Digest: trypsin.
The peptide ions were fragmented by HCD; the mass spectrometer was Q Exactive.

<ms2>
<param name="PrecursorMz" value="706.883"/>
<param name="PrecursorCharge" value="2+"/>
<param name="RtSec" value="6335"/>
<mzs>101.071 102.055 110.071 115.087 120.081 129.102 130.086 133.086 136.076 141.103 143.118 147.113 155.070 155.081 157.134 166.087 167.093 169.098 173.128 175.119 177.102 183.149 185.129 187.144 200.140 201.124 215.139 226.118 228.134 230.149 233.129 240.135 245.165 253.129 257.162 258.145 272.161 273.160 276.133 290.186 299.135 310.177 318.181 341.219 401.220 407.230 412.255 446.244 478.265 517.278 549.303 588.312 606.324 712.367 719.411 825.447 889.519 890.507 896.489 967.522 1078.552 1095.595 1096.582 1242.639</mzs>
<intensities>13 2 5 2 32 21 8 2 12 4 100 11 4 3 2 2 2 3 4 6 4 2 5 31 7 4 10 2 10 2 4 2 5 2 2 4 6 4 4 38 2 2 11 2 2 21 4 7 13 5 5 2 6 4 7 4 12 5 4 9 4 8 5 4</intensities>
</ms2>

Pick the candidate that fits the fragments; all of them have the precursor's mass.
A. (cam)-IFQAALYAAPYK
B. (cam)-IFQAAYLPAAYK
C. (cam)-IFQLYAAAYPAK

Answer: A
A count of matched b and y ions gives 15 for A, 12 for B and 8 for C.

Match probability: 0.85
Marked peaks: y1 = 147.113 | y2 = 310.177 | y3 = 407.230 | y4 = 478.265 | y5 = 549.303 | y6 = 712.367 | y7 = 825.447 | y8 = 896.489 | y9 = 967.522 | y10 = 1095.595 | y11 = 1242.639 | b2 = 318.181 | b3 = 446.244 | b4 = 517.278 | b5 = 588.312 | y1-H2O = 129.102 | y1-NH3 = 130.086 | y10-NH3 = 1078.552 | a1 = 143.118 | a2 = 290.186 | AP-CO internal = 141.103 | AL-CO internal = 157.134 | AP internal = 169.098 | AL internal = 185.129 | AAP internal = 240.135 | FQ internal = 276.133 | imm(Q) = 101.071 | imm(F) = 120.081 | imm(Y) = 136.076